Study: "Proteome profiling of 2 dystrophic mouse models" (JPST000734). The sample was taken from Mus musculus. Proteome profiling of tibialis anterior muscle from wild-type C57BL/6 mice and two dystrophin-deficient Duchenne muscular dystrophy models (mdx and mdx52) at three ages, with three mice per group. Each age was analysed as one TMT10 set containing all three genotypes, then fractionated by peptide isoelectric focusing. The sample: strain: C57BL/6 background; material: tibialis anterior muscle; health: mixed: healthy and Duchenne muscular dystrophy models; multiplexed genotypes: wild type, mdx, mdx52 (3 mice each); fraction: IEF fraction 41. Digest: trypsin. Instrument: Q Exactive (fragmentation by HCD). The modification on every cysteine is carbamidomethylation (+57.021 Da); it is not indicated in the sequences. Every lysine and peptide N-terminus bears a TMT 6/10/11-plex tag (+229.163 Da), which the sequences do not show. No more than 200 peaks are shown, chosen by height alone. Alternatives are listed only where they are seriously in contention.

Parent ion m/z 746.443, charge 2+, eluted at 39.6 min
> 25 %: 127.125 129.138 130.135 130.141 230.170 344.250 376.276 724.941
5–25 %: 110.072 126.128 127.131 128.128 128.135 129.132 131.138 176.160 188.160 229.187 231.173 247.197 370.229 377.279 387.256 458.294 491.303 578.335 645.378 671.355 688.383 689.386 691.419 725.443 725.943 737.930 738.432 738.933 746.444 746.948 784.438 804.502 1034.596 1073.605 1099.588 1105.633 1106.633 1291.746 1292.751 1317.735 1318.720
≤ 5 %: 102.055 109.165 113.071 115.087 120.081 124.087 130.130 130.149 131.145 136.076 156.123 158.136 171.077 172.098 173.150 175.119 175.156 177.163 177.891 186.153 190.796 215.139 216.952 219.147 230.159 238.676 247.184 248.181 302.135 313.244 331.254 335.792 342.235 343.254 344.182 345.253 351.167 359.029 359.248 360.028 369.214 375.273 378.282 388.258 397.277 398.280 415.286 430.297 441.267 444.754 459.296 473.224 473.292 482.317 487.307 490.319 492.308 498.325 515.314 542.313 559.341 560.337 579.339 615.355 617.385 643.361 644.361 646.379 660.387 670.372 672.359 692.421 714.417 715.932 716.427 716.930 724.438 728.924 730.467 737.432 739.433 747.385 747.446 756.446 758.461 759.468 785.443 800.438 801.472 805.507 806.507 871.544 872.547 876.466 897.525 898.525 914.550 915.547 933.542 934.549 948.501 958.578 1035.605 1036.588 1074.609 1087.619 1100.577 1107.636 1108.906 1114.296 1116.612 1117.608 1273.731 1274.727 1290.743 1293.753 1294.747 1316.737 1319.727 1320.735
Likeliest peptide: R(+0.98)ATEILSDK (prob. 0.90)
PTMs: citrullination on R1; Calculated monoisotopic mass: 1490.8710 Da; Bond coverage: 8 of 8; Protein: Nebulin (Neb, A0A571BF58); Protein positions: 2918-2926; Protein's organism: Mus musculus; Order taken from the database: none
Assignments: 129.138 reporter ion | 376.276 y1 | 130.141 reporter ion | 230.170 intact tag | 130.135 reporter ion | 127.125 reporter ion | 128.128 reporter ion | 127.131 reporter ion | 387.256 b1 | 126.128 reporter ion | 131.138 reporter ion | 128.135 reporter ion | 578.335 y3 | 129.132 reporter ion | 737.930 p-17^2+ | 738.432 p-17^2+ 13C | 691.419 y4 | 377.279 y1 13C | 688.383 b4 | 746.444 p^2+ | 1105.633 y8 | 671.355 b4-17 | 746.948 p^2+ 13C | 491.303 y2 | 458.294 b2 | 804.502 y5 | 738.933 p-17^2+ 13C2 | 1106.633 y8 13C | 231.173 intact tag 13C | 1034.596 y7 | 784.438 b5-17 | 689.386 b4 13C | 1099.588 b8-17 | 897.525 b6-17 | 1035.605 y7 13C | 801.472 b5 | 579.339 y3 13C | 747.446 p^2+ 13C2 | 692.421 y4 13C | 672.359 b4-17 13C | 559.341 b3 | 131.145 reporter ion | 915.547 b6 13C | 388.258 b1 13C | 914.550 b6 | 933.542 y6 | 441.267 b2-17 | 805.507 y5 13C | 492.308 y2 13C | 898.525 b6-17 13C | 785.443 b5-17 13C | 660.387 a4 | 459.296 b2 13C | 473.292 y2-18 | 739.433 p-17^2+ 13C3 | 430.297 a2 | 130.130 reporter ion | 344.182 int(TEI) | 737.432 p-18^2+ | 934.549 y6 13C | 1117.608 b8 13C | 130.149 reporter ion | 542.313 b3-17 | 806.507 y5 13C2 | 1116.612 b8 | 1107.636 y8 13C2 | 670.372 b4-18 | 302.135 int(ATE) | 102.055 imm E | 1087.619 y8-18 | 378.282 y1 13C2 | 359.248 y1-17